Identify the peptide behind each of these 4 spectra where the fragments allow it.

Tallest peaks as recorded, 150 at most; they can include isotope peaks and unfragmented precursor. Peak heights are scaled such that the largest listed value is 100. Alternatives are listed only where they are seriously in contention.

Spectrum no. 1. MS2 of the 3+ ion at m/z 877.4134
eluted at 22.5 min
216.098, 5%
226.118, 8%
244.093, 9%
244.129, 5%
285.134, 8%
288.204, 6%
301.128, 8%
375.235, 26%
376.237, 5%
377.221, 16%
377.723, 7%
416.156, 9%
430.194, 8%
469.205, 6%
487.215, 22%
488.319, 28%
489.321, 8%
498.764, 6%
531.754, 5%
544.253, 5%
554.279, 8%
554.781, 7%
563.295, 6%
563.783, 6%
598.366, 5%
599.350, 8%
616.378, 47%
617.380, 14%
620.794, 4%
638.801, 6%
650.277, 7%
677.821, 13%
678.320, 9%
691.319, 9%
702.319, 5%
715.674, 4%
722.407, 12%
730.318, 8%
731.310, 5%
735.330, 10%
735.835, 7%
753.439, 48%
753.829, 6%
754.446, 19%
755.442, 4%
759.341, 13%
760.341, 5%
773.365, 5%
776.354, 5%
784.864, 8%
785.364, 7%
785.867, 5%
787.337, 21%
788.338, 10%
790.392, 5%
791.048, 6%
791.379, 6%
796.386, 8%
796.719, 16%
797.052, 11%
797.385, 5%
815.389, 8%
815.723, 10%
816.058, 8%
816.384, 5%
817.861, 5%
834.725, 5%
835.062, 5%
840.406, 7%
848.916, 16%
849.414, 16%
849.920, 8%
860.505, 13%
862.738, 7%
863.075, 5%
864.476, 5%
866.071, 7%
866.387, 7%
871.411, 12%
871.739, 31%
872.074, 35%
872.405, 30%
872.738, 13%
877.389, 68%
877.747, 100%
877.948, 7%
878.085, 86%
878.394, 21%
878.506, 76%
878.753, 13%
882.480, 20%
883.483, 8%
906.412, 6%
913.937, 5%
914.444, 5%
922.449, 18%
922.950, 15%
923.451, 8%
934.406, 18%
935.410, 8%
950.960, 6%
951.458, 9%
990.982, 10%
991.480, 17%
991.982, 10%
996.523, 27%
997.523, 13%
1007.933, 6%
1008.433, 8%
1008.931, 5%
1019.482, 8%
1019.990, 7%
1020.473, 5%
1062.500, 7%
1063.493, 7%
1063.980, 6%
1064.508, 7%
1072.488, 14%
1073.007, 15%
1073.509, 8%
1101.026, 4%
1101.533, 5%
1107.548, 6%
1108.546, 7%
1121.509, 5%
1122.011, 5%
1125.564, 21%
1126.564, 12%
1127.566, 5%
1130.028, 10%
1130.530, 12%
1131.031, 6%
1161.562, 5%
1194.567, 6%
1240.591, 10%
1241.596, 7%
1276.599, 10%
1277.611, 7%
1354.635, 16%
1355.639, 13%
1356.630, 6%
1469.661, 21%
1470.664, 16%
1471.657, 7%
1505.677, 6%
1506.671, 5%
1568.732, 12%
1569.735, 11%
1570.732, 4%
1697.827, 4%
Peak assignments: 216.098 = a2, 244.093 = b2, 244.129 = internal DK, 285.134 = internal HF, 288.204 = y2, 301.128 = internal YH, 375.235 = y3, 376.237 = y3 13C, 377.221 = y6^2, 377.723 = y6^2 13C, 416.156 = internal DYH, 469.205 = b4-H2O, 487.215 = b4, 488.319 = y4, 489.321 = y4 13C, 498.764 = y8^2, 531.754 = b8^2, 544.253 = internal KDYH, 554.279 = y9-H2O^2, 554.781 = y9-H2O^2 13C, 598.366 = y5-H2O, 599.350 = y5-NH3, 616.378 = y5, 617.380 = y5 13C, 620.794 = y10^2, 638.801 = b10^2, 650.277 = b5, 677.821 = y11^2, 678.320 = y11^2 13C, 735.330 = y12^2, 735.835 = y12^2 13C, 753.439 = y6, 754.446 = y6 13C, 759.341 = a6, 760.341 = a6 13C, 776.354 = y13-NH3^2, 784.864 = y13^2, 785.364 = y13^2 13C, 785.867 = y13^2 13C2, 787.337 = b6, 788.338 = b6 13C, 796.386 = y19^3, 796.719 = y19^3 13C, 797.052 = y19^3 13C2, 797.385 = y19^3 13C3, 817.861 = b13^2, 834.725 = y20^3, 835.062 = y20^3 13C, 840.406 = y14-NH3^2, 848.916 = y14^2, 849.414 = y14^2 13C, 849.920 = y14^2 13C2, 864.476 = y7-H2O, 871.411 = parent-H2O^3, 871.739 = parent-NH3^3, 872.074 = parent-NH3^3 13C, 872.405 = parent-NH3^3 13C2, 872.738 = parent-NH3^3 13C3, 882.480 = y7, 883.483 = y7 13C, 906.412 = a7, 913.937 = y15-NH3^2, 914.444 = y15-NH3^2 13C, 922.449 = y15^2, 922.950 = y15^2 13C, 923.451 = y15^2 13C2, 934.406 = b7, 935.410 = b7 13C, 990.982 = y16^2, 991.480 = y16^2 13C, 991.982 = y16^2 13C2, 996.523 = y8, 997.523 = y8 13C, 1007.933 = b16^2, 1008.433 = b16^2 13C, 1008.931 = b16^2 13C2, 1062.500 = b8, 1107.548 = y9-H2O, 1108.546 = y9-NH3, 1125.564 = y9, 1126.564 = y9 13C, 1127.566 = y9 13C2, 1130.028 = y18^2, 1130.530 = y18^2 13C, 1131.031 = y18^2 13C2, 1161.562 = b9, 1240.591 = y10, 1241.596 = y10 13C, 1276.599 = b10, 1277.611 = b10 13C, 1354.635 = y11, 1355.639 = y11 13C, 1469.661 = y12, 1470.664 = y12 13C, 1471.657 = y12 13C2, 1505.677 = b12, 1506.671 = b12 13C, 1568.732 = y13, 1569.735 = y13 13C, 1570.732 = y13 13C2
Best candidate: [Carbamidomethyl]-ADKDYHFKVDNDENEHQLSLR (moderate, 75%)

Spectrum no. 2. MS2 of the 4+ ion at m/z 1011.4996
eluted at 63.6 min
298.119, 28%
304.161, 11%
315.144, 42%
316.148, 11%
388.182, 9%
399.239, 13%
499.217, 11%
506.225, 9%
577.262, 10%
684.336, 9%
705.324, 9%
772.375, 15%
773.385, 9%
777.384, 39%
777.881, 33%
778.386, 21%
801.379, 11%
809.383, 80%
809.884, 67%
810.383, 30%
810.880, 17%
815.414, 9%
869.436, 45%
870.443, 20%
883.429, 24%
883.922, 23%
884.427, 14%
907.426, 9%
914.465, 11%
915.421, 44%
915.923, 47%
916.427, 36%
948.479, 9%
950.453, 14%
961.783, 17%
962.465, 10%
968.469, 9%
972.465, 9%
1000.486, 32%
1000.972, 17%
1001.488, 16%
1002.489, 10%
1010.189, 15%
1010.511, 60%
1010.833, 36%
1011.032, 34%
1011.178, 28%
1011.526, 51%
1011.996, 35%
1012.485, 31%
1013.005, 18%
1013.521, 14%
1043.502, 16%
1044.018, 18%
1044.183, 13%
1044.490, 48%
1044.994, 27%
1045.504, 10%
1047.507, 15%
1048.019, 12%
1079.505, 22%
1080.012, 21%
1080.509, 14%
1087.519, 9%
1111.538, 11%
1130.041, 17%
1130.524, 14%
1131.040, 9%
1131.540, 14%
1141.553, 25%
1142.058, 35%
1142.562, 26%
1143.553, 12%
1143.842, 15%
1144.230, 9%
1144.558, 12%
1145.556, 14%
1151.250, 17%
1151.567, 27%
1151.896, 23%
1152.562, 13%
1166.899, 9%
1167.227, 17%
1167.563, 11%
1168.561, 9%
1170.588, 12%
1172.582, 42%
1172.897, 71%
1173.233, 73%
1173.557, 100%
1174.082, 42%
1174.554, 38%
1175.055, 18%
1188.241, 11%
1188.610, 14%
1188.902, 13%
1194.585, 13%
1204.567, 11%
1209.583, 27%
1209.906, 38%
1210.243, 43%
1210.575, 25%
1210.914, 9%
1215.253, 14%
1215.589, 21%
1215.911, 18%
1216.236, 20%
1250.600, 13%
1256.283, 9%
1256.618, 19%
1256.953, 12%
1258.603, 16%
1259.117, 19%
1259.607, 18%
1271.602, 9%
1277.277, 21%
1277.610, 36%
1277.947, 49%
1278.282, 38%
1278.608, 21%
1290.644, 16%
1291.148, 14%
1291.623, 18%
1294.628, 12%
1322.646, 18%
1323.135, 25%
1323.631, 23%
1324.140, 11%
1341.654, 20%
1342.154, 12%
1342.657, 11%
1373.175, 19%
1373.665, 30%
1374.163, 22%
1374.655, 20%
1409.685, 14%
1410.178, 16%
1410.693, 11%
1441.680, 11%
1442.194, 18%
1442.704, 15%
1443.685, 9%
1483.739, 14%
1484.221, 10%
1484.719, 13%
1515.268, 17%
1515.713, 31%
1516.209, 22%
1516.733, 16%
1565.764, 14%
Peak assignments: 304.161 = y2, 399.239 = b3, 684.336 = b6-NH3, 777.384 = y13-CH4SO^2, 777.881 = y13-CH4SO^2 13C, 778.386 = y13-CH4SO^2 13C2, 809.383 = y13^2, 809.884 = y13^2 13C, 810.383 = y13^2 13C2, 810.880 = y13^2 13C3, 883.429 = y15-CH4SO^2, 915.421 = y15^2, 915.923 = y15^2 13C, 916.427 = y15^2 13C2, 1000.486 = y17^2, 1013.521 = b20-H2O^2, 1043.502 = y29^3, 1047.507 = y19-CH4SO^2, 1079.505 = y19^2, 1080.012 = y19^2 13C, 1080.509 = y19^2 13C2, 1130.041 = y20^2, 1172.897 = y33^3, 1173.233 = y33^3 13C, 1173.557 = y33^3 13C2, 1258.603 = y23^2, 1322.646 = y25^2, 1373.175 = y26^2, 1373.665 = y26^2 13C, 1374.163 = y26^2 13C2, 1374.655 = y26^2 13C3, 1409.685 = y27-CH4SO^2, 1410.178 = y27-CH4SO^2 13C, 1441.680 = y27^2
Best candidate: LVWQSSS[Formyl]VVFHTGAGISTASGIPDFRGPHGVWTM[Oxidation]EER (very weak, 20%) or LVWQSSSVVFHT[Formyl]GAGISTASGIPDFRGPHGVWTM[Oxidation]EER (very weak, 5%) or LVWQSS[Formyl]SVVFHTGAGISTASGIPDFRGPHGVWTM[Oxidation]EER (very weak, 5%)
The doubt is over which residue is modified.

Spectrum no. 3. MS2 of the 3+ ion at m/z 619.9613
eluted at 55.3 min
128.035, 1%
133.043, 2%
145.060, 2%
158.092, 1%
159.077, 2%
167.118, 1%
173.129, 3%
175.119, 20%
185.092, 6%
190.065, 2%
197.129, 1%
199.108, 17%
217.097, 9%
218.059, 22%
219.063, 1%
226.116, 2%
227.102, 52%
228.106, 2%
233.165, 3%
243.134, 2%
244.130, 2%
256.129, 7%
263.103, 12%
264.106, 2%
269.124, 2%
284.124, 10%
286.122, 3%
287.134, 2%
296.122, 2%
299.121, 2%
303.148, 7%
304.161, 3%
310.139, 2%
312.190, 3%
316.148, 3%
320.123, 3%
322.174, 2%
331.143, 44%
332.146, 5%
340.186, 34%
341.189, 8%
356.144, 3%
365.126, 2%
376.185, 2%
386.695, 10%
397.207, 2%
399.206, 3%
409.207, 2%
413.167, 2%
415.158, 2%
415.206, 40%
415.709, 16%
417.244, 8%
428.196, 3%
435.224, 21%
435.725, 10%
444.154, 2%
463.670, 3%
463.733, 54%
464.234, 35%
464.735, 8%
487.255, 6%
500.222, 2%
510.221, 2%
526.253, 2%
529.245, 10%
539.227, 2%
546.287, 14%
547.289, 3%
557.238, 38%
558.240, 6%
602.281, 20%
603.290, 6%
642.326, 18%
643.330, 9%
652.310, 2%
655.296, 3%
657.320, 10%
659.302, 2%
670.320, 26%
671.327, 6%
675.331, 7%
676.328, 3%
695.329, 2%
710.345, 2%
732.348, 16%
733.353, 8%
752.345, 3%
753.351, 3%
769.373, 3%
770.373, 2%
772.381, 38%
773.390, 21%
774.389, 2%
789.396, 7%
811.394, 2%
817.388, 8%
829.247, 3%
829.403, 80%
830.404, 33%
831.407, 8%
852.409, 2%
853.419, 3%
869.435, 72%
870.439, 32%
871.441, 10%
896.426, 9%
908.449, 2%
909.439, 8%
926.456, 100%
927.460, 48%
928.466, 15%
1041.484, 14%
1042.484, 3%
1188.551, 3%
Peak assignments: 133.043 = a1, 158.092 = y1-NH3, 175.119 = y1, 190.065 = a2, 199.108 = internal PE-CO, 218.059 = b2, 219.063 = b2 13C, 227.102 = internal PE, 228.106 = internal PE 13C, 243.134 = internal EI, 287.134 = y2-NH3, 303.148 = a3, 304.161 = y2, 320.123 = internal FD[Carbamidomethyl], 322.174 = internal LPE-H2O, 331.143 = b3, 332.146 = b3 13C, 340.186 = internal LPE, 341.189 = internal LPE 13C, 356.144 = internal PEE, 386.695 = y6^2, 397.207 = internal GLPE, 417.244 = y3, 428.196 = b4, 435.224 = y7^2, 435.725 = y7^2 13C, 487.255 = internal PEIF, 529.245 = a5, 539.227 = b5-H2O, 546.287 = y4, 547.289 = y4 13C, 557.238 = b5, 558.240 = b5 13C, 642.326 = a6, 643.330 = a6 13C, 652.310 = b6-H2O, 657.320 = y5-H2O, 659.302 = internal PEIFD[Carbamidomethyl], 670.320 = b6, 671.327 = b6 13C, 675.331 = y5, 676.328 = y5 13C, 695.329 = internal PPEELE, 772.381 = y6, 773.390 = y6 13C, 774.389 = y6 13C2, 789.396 = a7, 817.388 = b7, 852.409 = y7-NH3, 869.435 = y7, 870.439 = y7 13C, 871.441 = y7 13C2, 1041.484 = y8, 1042.484 = y8 13C, 1188.551 = y9
Best candidate: C[Carbamidomethyl]GLPEIFD[Carbamidomethyl]PPEELER (very weak, 30%) or C[Carbamidomethyl]GLPEIFDPPE[Carbamidomethyl]ELER (very weak, 30%)
The doubt is over which residue is modified.

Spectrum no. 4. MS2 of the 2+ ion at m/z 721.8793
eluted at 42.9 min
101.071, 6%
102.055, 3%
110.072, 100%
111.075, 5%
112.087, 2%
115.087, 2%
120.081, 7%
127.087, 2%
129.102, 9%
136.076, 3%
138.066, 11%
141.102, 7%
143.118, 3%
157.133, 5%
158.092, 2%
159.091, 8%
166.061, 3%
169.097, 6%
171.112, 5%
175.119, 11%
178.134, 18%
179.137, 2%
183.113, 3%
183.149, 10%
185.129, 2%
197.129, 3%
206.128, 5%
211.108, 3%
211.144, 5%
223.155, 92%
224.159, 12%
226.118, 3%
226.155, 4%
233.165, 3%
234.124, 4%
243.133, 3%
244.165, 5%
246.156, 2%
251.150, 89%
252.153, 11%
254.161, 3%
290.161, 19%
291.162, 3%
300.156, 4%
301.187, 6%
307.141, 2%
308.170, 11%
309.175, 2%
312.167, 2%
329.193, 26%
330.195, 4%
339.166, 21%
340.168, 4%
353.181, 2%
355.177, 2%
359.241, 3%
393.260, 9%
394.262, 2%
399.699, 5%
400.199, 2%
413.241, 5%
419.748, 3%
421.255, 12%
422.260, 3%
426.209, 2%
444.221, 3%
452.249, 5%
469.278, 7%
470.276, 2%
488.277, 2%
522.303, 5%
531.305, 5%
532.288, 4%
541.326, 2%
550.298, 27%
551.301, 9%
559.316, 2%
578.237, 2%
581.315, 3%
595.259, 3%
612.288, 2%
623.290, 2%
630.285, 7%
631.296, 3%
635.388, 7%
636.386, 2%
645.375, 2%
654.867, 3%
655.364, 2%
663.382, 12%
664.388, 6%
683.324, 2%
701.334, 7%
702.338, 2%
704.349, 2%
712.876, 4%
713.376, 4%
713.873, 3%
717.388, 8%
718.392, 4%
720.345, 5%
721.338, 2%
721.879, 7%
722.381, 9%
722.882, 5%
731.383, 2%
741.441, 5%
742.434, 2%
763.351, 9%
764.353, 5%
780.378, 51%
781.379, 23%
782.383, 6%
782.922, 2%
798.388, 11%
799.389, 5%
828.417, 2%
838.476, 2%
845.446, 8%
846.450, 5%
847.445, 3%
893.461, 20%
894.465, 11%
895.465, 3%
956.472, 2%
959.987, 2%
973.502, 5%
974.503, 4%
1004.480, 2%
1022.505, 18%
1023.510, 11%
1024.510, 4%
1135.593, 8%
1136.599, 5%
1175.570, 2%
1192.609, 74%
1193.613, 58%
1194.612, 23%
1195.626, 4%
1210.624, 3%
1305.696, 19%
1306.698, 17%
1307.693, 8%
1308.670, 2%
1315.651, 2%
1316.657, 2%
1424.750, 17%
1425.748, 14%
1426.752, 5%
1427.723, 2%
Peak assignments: none made
Best candidate: unidentified

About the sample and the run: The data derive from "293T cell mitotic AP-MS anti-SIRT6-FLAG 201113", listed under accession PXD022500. Sample: Homo sapiens. Sample conditions: strain: HEK293T; material: cells; treatment: paclitaxel (mitotic arrest); time: mitosis; medium: DMEM with 10% fetal bovine serum; extract: anti-FLAG immunoprecipitation, in-gel digest. The protein sample was treated with trypsin for digestion. For these measurements the instrument was Q Exactive HF and fragmentation was done by HCD.